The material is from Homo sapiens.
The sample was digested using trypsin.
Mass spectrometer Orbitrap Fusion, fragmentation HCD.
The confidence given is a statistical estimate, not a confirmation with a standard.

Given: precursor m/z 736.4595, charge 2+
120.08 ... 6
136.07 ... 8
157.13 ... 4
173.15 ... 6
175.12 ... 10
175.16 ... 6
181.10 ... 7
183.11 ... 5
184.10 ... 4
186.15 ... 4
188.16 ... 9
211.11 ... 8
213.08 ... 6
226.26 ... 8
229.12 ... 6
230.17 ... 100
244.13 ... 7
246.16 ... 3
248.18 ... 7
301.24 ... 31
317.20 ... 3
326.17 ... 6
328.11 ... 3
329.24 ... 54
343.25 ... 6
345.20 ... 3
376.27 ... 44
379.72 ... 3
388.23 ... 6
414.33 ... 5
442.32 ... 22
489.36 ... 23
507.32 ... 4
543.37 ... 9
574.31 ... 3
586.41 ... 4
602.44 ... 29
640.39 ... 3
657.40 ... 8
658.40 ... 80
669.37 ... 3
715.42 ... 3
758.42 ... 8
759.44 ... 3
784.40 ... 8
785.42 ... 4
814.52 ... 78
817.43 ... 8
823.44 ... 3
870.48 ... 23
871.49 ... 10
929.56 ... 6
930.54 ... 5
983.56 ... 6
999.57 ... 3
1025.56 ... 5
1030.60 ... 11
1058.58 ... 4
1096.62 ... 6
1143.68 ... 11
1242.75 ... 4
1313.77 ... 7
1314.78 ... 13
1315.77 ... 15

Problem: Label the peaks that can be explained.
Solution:
376.27	y1
489.36	y2
602.44	y3
814.52	y5
929.56	y6
1030.60	y7
1143.68	y8
329.24	b1
442.32	b2
543.37	b3
658.40	b4
870.48	b6
983.56	b7
301.24	a1
414.33	a2
213.08	int DP
229.12	int DI
326.17	int PDI
328.11	int DPD
230.17	intact tag

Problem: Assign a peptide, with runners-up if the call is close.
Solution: [TMT6plex]-VITDPDILK[TMT6plex], 0.99

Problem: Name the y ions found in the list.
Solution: y1, y2, y3, y5, y6, y7 and y8.

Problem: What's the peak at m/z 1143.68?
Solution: m/z 1143.68 is identified as y8, representing the last 8 residues (ITDPDILK), charge 1+.

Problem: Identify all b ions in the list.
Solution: b1, b2, b3, b4, b6 and b7.

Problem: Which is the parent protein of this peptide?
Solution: Diacylglycerol kinase alpha (DGKA, P23743), residues 635 to 643.